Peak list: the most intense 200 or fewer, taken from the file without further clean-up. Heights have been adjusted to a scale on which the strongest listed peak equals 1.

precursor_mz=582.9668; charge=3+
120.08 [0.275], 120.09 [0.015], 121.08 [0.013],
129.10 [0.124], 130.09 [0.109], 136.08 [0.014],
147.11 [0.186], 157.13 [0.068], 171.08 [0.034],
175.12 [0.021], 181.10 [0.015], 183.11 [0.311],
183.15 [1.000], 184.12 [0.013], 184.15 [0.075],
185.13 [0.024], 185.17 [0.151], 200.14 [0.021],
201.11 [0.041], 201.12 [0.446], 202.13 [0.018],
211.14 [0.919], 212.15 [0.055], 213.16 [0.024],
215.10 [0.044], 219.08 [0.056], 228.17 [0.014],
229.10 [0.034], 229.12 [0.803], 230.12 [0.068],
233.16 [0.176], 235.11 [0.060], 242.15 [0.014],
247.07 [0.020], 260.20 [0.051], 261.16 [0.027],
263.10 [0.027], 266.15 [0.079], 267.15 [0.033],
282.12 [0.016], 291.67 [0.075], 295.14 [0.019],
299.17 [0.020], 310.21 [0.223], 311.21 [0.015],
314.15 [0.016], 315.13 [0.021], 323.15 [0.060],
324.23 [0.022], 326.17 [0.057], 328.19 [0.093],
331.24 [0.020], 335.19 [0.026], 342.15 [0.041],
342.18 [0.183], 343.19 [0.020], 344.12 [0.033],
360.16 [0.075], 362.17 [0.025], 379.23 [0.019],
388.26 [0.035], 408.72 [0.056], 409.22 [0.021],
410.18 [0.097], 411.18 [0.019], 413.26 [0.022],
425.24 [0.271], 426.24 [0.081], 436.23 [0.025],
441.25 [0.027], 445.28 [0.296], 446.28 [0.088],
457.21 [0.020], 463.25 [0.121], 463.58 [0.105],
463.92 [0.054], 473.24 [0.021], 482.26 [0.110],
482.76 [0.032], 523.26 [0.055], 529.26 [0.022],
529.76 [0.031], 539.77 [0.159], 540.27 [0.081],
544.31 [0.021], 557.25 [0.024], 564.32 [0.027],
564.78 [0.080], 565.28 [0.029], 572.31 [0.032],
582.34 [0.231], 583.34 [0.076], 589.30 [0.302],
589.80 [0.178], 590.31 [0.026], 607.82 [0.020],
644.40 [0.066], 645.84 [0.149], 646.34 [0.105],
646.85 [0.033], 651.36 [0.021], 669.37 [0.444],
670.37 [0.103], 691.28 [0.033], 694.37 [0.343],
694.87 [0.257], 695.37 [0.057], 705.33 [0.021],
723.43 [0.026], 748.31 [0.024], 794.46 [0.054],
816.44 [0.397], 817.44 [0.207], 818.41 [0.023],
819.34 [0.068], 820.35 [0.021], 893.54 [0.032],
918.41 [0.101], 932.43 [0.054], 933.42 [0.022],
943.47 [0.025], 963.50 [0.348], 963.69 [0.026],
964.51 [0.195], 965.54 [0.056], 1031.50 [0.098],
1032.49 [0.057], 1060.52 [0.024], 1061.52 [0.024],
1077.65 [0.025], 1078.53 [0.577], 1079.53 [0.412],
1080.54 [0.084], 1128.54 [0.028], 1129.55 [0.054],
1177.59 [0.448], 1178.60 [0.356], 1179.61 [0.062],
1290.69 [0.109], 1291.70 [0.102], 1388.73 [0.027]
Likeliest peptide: LDMPLVDFFSHGGALK, high
Mods: none | Chemical formula: C81H123N19O22S | Theoretical neutral mass: 1745.8811 Da | Precursor mass error: -1.4 ppm | Residues the ladder does not order: L1-D2
Annotation:
120.08: imm. F
121.08: imm. F iso1
129.10: y1-H2O
130.09: y1-NH3
147.11: y1
157.13: internal AL-CO
183.15: internal PL-CO
184.15: internal PL-CO iso1
185.13: internal AL
185.17: internal LV-CO
201.11: internal MP-CO
201.12: a2
202.13: a2 iso1
211.14: internal PL
212.15: internal PL iso1
213.16: internal LV
215.10: internal VD
219.08: internal DM-CO
229.10: internal MP
229.12: b2
230.12: b2 iso1
235.11: internal FS
242.15: internal GAL
247.07: internal DM
260.20: y2
263.10: internal DF
267.15: internal FF-CO
282.12: internal SHG
291.67: y6++
295.14: internal FF
299.17: internal GGAL
310.21: internal PLV
311.21: internal PLV iso1
323.15: internal HGGA
328.19: internal LVD
331.24: y3
335.19: y7++
342.15: b3-H2O
342.18: internal MPL
343.19: internal MPL iso1
344.12: internal DMP
360.16: b3
362.17: internal VDF
388.26: y4
408.72: y8++
409.22: y8++ iso1
410.18: internal DFF
411.18: internal DFF iso1
425.24: internal PLVD
426.24: internal PLVD iso1
441.25: internal MPLV
445.28: y5
446.28: y5 iso1
457.21: b4
463.25: y13+++
463.58: y13+++ iso1
463.92: y13+++ iso2
482.26: y9++
482.76: y9++ iso1
539.77: y10++
540.27: y10++ iso1
572.31: internal PLVDF
589.30: y11++
589.80: y11++ iso1
590.31: y11++ iso2
645.84: y12++
646.34: y12++ iso1
646.85: y12++ iso2
651.36: b6-H2O
669.37: b6
670.37: b6 iso1
694.37: y13++
694.87: y13++ iso1
695.37: y13++ iso2
816.44: y8
817.44: y8 iso1
963.50: y9
964.51: y9 iso1
1060.52: b9-H2O
1061.52: y10-NH3
1078.53: b9
1079.53: b9 iso1
1080.54: b9 iso2
1177.59: y11
1178.60: y11 iso1
1179.61: y11 iso2
1290.69: y12
1291.70: y12 iso1
Probably mixed in: FIAGAPILAVAHILGQR/3 at m/z 583.02, with y1 175.12, b2 261.16, y6 723.43, y7 794.46, y8 893.54, y10 1077.65

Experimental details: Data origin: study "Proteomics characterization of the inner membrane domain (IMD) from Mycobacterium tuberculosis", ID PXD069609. Derived from Mycobacterium tuberculosis TBR27. Membrane domains of Mycobacterium tuberculosis were separated by sucrose density gradient into the inner membrane domain (IMD) and the conventional plasma membrane-cell wall fraction (PM-CW). Proteomes were compared in biological triplicates. A separate IP experiment used PyrD-HA to purify IMD vesicles, with wild-type as negative control. Membrane fractions pelleted, SDS-PAGE short run, in-gel trypsin digestion; nanoLC on C18 column, 150 min gradient, Q Exactive DDA, HCD. Sample details: material: inner membrane domain fraction; medium: Middlebrook 7H9 with OADC. Protease for the digest: trypsin. What were the spectra measured on? Q Exactive.